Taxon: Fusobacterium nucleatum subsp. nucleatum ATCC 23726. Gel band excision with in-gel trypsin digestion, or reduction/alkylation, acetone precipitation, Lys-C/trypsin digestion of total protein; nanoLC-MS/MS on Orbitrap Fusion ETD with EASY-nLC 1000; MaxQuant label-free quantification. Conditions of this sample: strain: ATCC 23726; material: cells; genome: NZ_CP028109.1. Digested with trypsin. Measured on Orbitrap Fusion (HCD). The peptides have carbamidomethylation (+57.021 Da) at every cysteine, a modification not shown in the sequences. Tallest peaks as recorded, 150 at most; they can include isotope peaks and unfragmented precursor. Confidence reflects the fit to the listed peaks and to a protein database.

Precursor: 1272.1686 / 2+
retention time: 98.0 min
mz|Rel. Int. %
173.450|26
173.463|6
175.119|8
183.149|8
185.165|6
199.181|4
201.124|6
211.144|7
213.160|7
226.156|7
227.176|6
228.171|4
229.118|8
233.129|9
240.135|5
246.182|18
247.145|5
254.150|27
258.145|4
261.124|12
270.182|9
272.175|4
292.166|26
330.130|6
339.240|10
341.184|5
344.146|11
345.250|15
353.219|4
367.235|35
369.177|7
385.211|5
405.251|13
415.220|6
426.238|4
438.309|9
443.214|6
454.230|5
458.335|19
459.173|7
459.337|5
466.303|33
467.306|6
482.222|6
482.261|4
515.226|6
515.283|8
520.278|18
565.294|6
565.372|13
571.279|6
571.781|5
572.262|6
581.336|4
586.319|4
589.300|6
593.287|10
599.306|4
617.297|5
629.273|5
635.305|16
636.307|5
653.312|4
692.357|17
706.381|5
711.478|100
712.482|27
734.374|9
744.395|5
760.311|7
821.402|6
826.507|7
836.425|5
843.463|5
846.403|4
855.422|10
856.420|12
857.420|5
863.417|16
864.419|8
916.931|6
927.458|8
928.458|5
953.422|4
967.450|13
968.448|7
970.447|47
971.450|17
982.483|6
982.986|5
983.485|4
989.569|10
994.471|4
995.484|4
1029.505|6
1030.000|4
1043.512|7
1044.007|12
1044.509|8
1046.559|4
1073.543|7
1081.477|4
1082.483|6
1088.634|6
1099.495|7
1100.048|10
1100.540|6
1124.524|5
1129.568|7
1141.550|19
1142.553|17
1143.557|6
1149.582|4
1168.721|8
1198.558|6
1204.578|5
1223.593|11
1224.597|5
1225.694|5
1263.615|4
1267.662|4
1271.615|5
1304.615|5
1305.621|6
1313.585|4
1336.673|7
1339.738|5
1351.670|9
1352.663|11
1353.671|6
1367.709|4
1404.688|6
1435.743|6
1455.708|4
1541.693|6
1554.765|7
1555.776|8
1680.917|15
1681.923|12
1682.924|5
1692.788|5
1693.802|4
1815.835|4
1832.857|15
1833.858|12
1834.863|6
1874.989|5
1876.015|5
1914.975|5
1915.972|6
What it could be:
1. YKIDDVEPIMNHVYDPGVLVVK (99%)
Modifications: none | Calculated mass: 2542.3141 Da | Intensity explained: 50% | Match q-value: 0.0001 | Protein's organism: Fusobacterium nucleatum | Measured neutral mass: 2542.323 Da | Residues whose order the peaks leave open: Y1-K2, P8-M10, P16-V18, V21-K22
Interpreted peaks: y2 = 246.182 | y3 = 345.250 | y4 = 458.335 | y7 = 711.478 | y8 = 826.507 | y9 = 989.569 | y10 = 1088.634 | y11 = 1225.694 | y12 = 1339.738 | y15 = 1680.917 | b2 = 292.166 | b3 = 405.251 | b4 = 520.278 | b5 = 635.305 | b6 = 734.374 | b7 = 863.417 | b12 = 1455.708 | b13 = 1554.765 | b15 = 1832.857 | b15++ = 916.931 | b18++ = 1043.512 | b19++ = 1100.048 | b20++ = 1149.582 | y2-H2O = 228.171 | b5-H2O = 617.297 | b15-NH3 = 1815.835 | a6 = 706.381 | int PGV = 254.150 | int GVL = 270.182 | int DDV = 330.130 | int IDD = 344.146 | int PGVL = 367.235 | int DPGV = 369.177 | int IDDV = 443.214 | int DDVE = 459.173 | int PGVLV = 466.303 | int MNHV = 482.222 | int HVYD = 515.226 | int PGVLVV = 565.372 | int PIMNH = 593.287 | int PIMNHV = 692.357 | y4 isotope = 459.337 | int PGVLV isotope = 467.306 | b5 isotope = 636.307 | y7 isotope = 712.482 | b7 isotope = 864.419 | b18++ isotope = 1044.007 | b18++ 2nd isotope = 1044.509 | b13 isotope = 1555.776 | y15 isotope = 1681.923 | y15 2nd isotope = 1682.924 | b15 isotope = 1833.858 | b15 2nd isotope = 1834.863